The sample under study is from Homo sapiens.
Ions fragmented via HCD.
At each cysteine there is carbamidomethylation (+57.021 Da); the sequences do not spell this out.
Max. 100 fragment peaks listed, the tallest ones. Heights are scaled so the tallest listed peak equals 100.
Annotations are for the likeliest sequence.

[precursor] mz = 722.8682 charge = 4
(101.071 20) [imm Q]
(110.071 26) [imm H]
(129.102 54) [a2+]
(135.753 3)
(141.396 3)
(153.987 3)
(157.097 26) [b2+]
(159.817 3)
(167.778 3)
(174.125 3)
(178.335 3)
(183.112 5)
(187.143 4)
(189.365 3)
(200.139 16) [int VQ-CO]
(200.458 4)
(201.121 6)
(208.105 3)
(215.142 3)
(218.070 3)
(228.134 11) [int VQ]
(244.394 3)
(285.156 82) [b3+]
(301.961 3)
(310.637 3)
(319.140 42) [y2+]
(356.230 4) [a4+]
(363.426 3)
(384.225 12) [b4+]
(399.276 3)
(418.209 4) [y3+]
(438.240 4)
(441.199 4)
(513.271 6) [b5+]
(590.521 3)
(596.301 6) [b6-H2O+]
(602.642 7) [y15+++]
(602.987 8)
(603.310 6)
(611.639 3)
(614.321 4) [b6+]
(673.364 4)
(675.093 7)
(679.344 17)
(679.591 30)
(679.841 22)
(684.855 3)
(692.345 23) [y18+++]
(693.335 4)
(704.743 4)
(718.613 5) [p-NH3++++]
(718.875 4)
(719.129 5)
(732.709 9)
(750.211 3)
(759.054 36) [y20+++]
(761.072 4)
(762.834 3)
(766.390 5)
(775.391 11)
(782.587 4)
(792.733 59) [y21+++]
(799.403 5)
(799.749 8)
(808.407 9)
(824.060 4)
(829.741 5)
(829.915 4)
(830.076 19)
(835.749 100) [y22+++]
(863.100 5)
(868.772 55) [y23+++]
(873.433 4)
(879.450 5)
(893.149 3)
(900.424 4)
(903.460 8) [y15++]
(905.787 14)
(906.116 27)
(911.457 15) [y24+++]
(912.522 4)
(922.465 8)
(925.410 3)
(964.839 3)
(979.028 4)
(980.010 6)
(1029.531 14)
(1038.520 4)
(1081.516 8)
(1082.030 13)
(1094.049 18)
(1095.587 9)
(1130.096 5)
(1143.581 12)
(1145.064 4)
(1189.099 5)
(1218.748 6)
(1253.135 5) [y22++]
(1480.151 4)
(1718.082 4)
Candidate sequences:
- GVQVETISPGDGRTFPKRGQTCVVHY [good]
Mods: only the fixed ones | Elemental formula: C125H198N38O39S | Matched intensity: 56% | Protein's organism: Homo sapiens | Precursor neutral mass: 2887.444 Da